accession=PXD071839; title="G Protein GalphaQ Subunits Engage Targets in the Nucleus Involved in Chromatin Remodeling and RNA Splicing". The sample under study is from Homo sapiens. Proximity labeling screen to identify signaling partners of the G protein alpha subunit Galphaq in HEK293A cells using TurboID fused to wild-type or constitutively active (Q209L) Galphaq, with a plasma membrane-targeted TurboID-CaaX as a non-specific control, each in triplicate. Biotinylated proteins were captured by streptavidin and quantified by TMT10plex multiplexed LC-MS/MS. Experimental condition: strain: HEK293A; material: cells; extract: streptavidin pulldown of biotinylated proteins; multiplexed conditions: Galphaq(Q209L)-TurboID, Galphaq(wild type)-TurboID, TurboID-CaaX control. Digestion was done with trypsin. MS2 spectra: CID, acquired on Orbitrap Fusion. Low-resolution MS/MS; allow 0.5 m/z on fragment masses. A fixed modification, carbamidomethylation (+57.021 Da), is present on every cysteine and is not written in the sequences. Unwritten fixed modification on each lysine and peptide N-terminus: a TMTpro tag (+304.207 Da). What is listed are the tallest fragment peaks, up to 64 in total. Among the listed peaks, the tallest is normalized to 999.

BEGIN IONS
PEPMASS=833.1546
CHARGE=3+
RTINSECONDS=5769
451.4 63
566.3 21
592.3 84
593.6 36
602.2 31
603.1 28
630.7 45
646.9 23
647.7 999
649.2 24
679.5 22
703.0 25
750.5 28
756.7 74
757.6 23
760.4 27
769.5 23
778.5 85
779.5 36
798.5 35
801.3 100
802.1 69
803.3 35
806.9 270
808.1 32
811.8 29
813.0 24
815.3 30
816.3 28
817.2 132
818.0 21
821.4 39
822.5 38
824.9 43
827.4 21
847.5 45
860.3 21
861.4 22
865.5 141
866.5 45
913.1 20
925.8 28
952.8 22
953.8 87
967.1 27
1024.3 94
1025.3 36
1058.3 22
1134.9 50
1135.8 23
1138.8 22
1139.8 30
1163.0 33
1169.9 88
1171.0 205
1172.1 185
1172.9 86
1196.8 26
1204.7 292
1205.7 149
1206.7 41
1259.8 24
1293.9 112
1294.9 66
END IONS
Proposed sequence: TADSVSPLEPPTKDK - 99%
PTMs: only the fixed ones | Molecular formula: C92[13C]21H188N20[15N]6O35 | Calculated mass: 2496.4257 Da | Precursor mass error: +6.5 ppm | Cleavages seen: 7 of 14 | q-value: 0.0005 | From protein: Synergin gamma (SYNRG, Q9UMZ2) | Position in protein: 575-589
Fragment assignments: 647.7: y6^2+; 1204.7: b9; 1205.7: b9 isotope; 865.5: b6; 817.2: y9^2+; 1293.9: y6; 1024.3: b14^2+; 953.8: y12^2+; 778.5: b5; 592.3: b3; 1294.9: y6 isotope; 451.4: y1; 847.5: b6-18; 866.5: b6 isotope; 779.5: b5 isotope; 760.4: b5-18; 1196.8: y5; 679.5: b4